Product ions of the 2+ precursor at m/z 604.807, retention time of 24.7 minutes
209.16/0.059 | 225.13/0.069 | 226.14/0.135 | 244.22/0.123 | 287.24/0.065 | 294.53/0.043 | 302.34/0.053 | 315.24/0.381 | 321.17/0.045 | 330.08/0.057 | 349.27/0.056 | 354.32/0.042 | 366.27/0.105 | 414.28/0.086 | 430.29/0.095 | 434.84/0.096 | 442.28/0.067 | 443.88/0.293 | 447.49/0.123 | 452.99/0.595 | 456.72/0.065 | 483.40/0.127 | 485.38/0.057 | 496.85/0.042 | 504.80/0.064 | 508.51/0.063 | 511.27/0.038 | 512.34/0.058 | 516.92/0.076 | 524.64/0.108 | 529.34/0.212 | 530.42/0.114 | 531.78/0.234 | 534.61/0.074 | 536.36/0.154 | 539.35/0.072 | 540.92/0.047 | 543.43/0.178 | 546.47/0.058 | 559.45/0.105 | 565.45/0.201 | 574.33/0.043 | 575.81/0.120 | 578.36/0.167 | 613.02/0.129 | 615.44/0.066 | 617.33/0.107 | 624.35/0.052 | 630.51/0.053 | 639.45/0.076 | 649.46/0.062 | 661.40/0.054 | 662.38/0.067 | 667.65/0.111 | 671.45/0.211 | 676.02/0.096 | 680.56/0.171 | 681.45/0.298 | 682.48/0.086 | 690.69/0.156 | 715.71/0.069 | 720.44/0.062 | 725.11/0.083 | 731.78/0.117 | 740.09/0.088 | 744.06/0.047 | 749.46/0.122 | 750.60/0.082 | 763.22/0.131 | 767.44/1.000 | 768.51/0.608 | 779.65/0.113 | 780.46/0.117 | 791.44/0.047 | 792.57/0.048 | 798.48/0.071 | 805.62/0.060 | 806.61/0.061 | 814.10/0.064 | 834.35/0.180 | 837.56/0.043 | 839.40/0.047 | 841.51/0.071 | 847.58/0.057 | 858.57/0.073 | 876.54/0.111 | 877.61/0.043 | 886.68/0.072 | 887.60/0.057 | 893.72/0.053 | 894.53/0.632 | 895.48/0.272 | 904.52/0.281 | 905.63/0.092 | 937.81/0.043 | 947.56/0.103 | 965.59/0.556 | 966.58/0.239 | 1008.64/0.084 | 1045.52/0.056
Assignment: [Formyl]-IYHSHIDAPK, probability 85%; alternatively none of these, probability 15%
Modified residues: formylation on the N-terminus
Explained intensity: 47%
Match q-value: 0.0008
Protein: Ceruloplasmin (CP, P00450)
Residues the ladder does not order: I1-Y2, P9-K10
Labelled peaks:
244.22 y_2
315.24 y_3
430.29 y_4
543.43 y_5
680.56 y_6
767.44 y_7
904.52 y_8
452.99 y_8++
442.28 b_3
529.34 b_4
894.53 b_7
965.59 b_8
662.38 y_6-H2O
749.46 y_7-H2O
287.24 b_2-H2O
511.27 b_4-H2O
876.54 b_7-H2O
947.56 b_8-H2O
414.28 a_3
768.51 y_7 13C
877.61 b_7-H2O 13C
895.48 b_7 13C
905.63 y_8 13C
966.58 b_8 13C

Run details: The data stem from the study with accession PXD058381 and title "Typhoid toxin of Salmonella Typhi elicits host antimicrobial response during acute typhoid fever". Biological source: Homo sapiens. Sample details: material: blood plasma, immunodepleted of 14 abundant proteins. Digestion protease: trypsin. MS2 spectra: CID, acquired on LTQ Orbitrap Elite. MS2 resolution: low (0.5 m/z tolerance).